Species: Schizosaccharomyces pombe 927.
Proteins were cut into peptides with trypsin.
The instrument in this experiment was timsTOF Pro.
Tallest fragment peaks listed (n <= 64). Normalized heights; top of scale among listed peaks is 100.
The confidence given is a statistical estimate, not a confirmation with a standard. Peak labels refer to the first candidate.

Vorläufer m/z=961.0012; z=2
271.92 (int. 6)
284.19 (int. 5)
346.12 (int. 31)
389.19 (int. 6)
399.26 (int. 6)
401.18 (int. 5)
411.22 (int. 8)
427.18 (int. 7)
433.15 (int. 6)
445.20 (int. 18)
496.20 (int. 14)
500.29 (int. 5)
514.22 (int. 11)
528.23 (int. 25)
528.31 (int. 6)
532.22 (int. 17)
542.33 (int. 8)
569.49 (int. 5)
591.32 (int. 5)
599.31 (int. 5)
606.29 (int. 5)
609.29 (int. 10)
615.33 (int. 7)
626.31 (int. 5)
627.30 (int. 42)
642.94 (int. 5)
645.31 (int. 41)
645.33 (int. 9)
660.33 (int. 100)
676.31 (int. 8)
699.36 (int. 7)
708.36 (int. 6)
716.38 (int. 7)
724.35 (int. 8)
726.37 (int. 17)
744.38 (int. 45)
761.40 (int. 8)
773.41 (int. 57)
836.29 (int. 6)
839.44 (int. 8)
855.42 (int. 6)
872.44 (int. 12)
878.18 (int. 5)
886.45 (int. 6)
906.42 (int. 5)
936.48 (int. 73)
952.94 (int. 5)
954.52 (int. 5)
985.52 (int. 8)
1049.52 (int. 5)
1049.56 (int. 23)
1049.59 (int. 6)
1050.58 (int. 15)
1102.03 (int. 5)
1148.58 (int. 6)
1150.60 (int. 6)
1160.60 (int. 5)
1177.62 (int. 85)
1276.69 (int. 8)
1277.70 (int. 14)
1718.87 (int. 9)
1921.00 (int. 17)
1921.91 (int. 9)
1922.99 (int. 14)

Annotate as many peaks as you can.
346.12 b3, 399.26 internal VSLV, 427.18 b4-H2O, 445.20 b4, 514.22 b5-H2O, 532.22 b5, 627.30 b6-H2O, 645.31 b6, 660.33 y6, 716.38 a7, 726.37 b7-H2O, 744.38 b7, 773.41 y7, 872.44 b8, 936.48 y8, 985.52 b9, 1049.56 y9, 1148.58 b10, 1160.60 y10-NH3, 1177.62 y10, 1276.69 y11, 1921.00 parent

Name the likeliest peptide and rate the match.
{"SEEVSLVQLYLPTESAR": "99%"}

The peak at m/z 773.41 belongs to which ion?
Ion y7 is the peak at m/z 773.41: the last 7 residues (LPTESAR), charge 1+.